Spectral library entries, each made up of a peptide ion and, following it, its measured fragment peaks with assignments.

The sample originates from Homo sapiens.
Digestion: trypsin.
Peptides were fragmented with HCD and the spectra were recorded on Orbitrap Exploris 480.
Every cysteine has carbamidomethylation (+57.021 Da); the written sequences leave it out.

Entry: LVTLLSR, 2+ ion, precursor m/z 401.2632
120.081 3
129.102 2
130.087 1
143.118 2
147.112 2
158.092 1 y1-17
159.076 1
169.133 11
173.129 1 int(VT-28)
175.119 8 y1
185.165 45 a2
187.108 1
187.145 4 int(TL-28)
197.129 5 int(TL-18)
200.138 2
201.124 3 int(VT)
213.160 14 b2
215.139 5 int(TL)
227.692 1
262.152 4 y2
278.154 2
281.464 1
296.198 2 b3-18
298.181 1
314.209 3 b3
329.183 2
335.716 4 y6-18^2
356.722 2
358.212 2 y3-17
375.174 2
375.234 12 y3
381.290 1
392.195 3
392.257 2 precursor-18^2
459.314 2
472.288 1
473.289 2
488.319 12 y4
505.280 2
545.343 3
564.807 2
571.360 1 y5-18
572.354 2
573.359 2
589.244 2
589.367 100 y5
599.350 3
606.328 16
607.365 1
670.427 5 y6-18
687.395 1
688.437 11 y6
704.327 2
705.399 8
724.427 2
Reliability: good
Runners-up: LVTLISR [speculative]

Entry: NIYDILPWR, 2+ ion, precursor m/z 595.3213
110.071 6
120.081 24
129.102 9
136.076 13 imm. Y
147.113 11
155.118 9
157.133 6
159.092 10 imm. W
175.119 10 y1
183.113 14
183.149 8
199.180 29
200.139 90 a2
201.122 5
211.144 6
213.086 5
217.136 9
225.098 6
226.119 8
227.176 8
227.668 6
228.133 26 b2
230.113 17
245.133 7
258.146 8
261.157 5
275.172 8
327.167 7
338.182 18
392.182 6 int(IYD)
441.228 8 y3-17
458.249 23 y3
471.766 21
503.284 5
506.221 6 b4
561.295 6
571.336 20 y4
616.363 5
619.357 34
632.317 20
636.305 5
668.360 7
674.390 6
684.420 28 y5
704.437 6
711.384 5
717.413 13
729.437 6
730.437 9
732.444 36
745.400 9
799.446 36 y6
824.468 5
828.451 5
831.428 5
845.507 9
848.434 17
942.524 36
944.562 8
962.507 100 y7
963.485 80
964.474 23
1076.556 7
1085.575 12
Reliability: firm

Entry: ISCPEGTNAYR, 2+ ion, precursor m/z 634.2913
129.103 3
133.030 2
133.043 40 imm. C(cam)
136.076 2 imm. Y
139.050 2
155.118 4
169.133 2
171.113 2
173.129 5 a2
175.119 5 y1
199.108 3
200.140 2
201.124 4 b2
227.103 3
227.677 2
230.060 2
248.069 7
252.134 6
258.089 2
315.148 3
321.176 2
338.183 3 y2
343.143 33 b3-18
359.101 2
361.155 2 b3
387.134 5 int(CPE)
409.220 16 y3
454.217 9 y8^2
454.710 30
516.715 2
521.297 2
524.249 7
525.238 2
525.718 10 y9-17^2
534.233 4 y9^2
534.725 26
535.763 5
555.780 2
556.279 3
618.310 2
625.292 4 precursor-18^2
626.285 3
636.317 13
681.331 5 y6
682.317 21
792.354 2
810.375 3 y7
811.358 9
842.870 2
843.390 2
874.391 2
886.382 2
890.406 2 y8-17
891.391 2
907.425 28 y8
908.413 100
908.648 2
1013.506 2
1041.433 2
1067.476 2
1068.438 12
1070.529 4
1154.493 4 y10
1155.475 11
Reliability: firm